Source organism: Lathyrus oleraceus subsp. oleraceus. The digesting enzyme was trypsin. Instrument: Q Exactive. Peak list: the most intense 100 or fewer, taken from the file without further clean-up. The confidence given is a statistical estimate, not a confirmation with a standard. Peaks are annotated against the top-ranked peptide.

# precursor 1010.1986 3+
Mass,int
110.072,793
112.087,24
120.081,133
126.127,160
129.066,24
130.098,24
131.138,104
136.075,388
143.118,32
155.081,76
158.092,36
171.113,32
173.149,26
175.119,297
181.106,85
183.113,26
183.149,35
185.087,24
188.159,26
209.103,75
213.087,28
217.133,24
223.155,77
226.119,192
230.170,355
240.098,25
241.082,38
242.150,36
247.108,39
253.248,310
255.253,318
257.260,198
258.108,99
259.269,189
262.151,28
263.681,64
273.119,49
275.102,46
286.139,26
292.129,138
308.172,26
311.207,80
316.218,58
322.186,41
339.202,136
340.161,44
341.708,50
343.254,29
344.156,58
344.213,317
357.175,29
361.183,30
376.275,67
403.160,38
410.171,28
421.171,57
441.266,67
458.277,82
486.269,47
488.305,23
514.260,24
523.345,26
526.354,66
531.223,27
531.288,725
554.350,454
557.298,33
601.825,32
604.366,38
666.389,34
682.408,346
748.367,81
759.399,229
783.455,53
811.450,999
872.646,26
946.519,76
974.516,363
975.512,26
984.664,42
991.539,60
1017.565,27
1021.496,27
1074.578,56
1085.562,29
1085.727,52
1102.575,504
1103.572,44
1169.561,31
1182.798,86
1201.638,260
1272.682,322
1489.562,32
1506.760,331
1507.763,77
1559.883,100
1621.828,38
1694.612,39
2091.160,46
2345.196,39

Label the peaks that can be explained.
110.072: H immonium, 112.087: R-NH3 immonium, 120.081: F immonium, 126.127: reporter, 129.066: int. GA, 131.138: reporter, 136.075: Y immonium, 143.118: int. VA-CO, 155.081: int. PG, 158.092: y1-NH3, 171.113: int. VA, 175.119: y1, 209.103: int. AH, 226.119: int. PGA, 230.170: intact tag, 240.098: int. QE-H2O, 242.150: int. IQ, 258.108: int. QE, 273.119: y2-NH3, 286.139: int. IDG, 292.129: int. YQ, 308.172: int. VAH, 316.218: a1, 322.186: int. AHI, 339.202: int. PIQ, 344.156: y3-NH3, 344.213: b1, 357.175: int. DGIA, 361.183: y3, 403.160: int. QEY-H2O, 410.171: int. FFD, 421.171: int. QEY, 441.266: b2, 486.269: int. PGALF, 514.260: y5-NH3, 526.354: a3, 531.288: y5, 554.350: b3, 682.408: b4, 759.399: y7, 783.455: a5, 811.450: b5, 946.519: a6, 974.516: b6, 975.512: b6 M+1, 1021.496: y9, 1074.578: a7, 1102.575: b7, 1103.572: b7 M+1, 1201.638: b8, 1272.682: b9, 1506.760: y14, 1507.763: y14 M+1

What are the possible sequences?
#1 [TMT6plex]-NPIQEYQVAHIPGALFFDIDGIADR [very strong, 99%]

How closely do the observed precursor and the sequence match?
The m/z calculates to 1010.1958, so the error is +2.7 ppm.

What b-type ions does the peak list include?
b1, b2, b3, b4, b5, b6, b7, b8 and b9.